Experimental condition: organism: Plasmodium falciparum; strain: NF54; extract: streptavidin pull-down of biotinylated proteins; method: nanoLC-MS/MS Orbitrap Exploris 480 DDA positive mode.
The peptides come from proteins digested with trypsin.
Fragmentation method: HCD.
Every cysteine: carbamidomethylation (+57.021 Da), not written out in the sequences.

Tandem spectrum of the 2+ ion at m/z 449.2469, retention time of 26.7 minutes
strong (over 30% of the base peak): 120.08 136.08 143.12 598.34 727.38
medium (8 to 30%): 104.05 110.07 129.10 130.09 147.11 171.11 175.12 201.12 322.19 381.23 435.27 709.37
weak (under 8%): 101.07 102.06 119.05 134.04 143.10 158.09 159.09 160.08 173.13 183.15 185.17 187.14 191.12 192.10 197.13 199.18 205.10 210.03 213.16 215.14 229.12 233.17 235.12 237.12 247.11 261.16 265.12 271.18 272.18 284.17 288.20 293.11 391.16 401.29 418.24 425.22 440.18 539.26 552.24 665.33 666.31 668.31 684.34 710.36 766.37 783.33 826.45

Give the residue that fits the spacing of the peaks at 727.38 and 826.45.
Measured gap 99.07 versus residue mass 99.07: a match to valine (V).

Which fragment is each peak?
| m/z | ion |
|---|---|
| 102.06 | imm E |
| 120.08 | imm F |
| 136.08 | imm Y |
| 143.12 | a2 |
| 158.09 | y1-17 |
| 171.11 | b2 |
| 175.12 | y1 |
| 201.12 | internal VE-28 |
| 229.12 | internal VE |
| 233.17 | internal FI-28 |
| 261.16 | internal FI |
| 265.12 | internal EY-28 |
| 271.18 | y2-17 |
| 288.20 | y2 |
| 293.11 | internal EY |
| 418.24 | y3-17 |
| 435.27 | y3 |
| 440.18 | internal EYF |
| 598.34 | y4 |
| 709.37 | y5-18 |
| 727.38 | y5 |
| 826.45 | y6 |

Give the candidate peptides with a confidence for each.
* AVEYFIR (very strong, 99%)

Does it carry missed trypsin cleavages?
Count: 0.

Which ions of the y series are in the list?
y1, y2, y3, y4, y5 and y6.

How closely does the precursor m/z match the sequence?
The error is +4.1 ppm relative to the theoretical m/z of 449.2451.